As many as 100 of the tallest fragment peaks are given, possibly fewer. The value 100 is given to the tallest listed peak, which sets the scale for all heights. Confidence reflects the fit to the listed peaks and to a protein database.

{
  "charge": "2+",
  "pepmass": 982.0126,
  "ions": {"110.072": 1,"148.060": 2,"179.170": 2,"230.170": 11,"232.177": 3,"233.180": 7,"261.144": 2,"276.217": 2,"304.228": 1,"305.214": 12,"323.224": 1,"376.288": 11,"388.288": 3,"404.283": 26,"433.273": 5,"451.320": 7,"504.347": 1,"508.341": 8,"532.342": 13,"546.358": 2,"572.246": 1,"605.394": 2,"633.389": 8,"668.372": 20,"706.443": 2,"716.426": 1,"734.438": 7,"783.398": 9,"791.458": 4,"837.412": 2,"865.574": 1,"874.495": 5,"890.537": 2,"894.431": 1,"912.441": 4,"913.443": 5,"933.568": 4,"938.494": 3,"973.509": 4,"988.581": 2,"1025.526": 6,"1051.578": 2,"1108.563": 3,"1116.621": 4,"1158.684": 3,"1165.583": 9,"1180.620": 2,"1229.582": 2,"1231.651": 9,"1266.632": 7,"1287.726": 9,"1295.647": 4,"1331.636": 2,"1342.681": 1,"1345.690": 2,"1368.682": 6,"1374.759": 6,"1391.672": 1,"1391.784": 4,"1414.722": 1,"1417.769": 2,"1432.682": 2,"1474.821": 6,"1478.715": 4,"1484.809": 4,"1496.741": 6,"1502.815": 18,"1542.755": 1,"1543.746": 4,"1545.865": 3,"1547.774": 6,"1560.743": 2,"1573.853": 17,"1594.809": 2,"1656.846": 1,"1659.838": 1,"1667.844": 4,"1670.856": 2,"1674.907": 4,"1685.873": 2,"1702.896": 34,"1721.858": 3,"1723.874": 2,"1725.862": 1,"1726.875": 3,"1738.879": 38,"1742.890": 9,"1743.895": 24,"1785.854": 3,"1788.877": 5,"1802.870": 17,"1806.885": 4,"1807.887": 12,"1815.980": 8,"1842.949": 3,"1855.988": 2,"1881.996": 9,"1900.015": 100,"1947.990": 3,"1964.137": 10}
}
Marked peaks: 451.320: y1; 508.341: y2; 668.372: y3; 783.398: y4; 912.441: y5; 1025.526: y6; 1229.582: y8; 404.283: b1; 532.342: b2; 633.389: b3; 734.438: b4; 791.458: b5; 938.494: b6; 1051.578: b7; 1180.620: b8; 1295.647: b9; 894.431: y5-H2O; 1108.563: y7-CH4SO; 1165.583: y8-CH4SO; 1266.632: y9-CH4SO; 716.426: b4-H2O; 874.495: b6-CH4SO; 1116.621: b8-CH4SO; 1231.651: b9-CH4SO; 1391.672: b10-CH4SO; 376.288: a1; 504.347: a2; 605.394: a3; 706.443: a4; 305.214: intact tag
Best match: (+304.21)-VQTTGM(+15.99)IEDC(+57.02)GK(+304.21)
Match confidence: secure
Molecular formula: C69[13C]14H141N17[15N]4O28S2
Intensity explained: 29%
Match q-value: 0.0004
Protein match: Dystrobrevin alpha isoform X1 (DTNA, A0A9F5J4H5)
Residues: 2-13
Taxon: Python bivittatus

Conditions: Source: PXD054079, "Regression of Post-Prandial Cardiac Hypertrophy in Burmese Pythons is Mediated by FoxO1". Organism(s): Python bivittatus. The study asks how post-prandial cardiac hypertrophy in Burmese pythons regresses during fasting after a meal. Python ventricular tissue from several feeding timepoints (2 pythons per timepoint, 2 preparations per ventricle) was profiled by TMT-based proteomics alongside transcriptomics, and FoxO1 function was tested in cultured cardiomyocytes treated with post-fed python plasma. Conditions of this sample: material: heart ventricle tissue; mixed: pooled feeding timepoints (TMT multiplex). Cleavage enzyme: trypsin. The instrument in this experiment was Q Exactive HF-X. Multiply charged fragments may be listed at their singly charged m/z, since the data were charge-deconvoluted.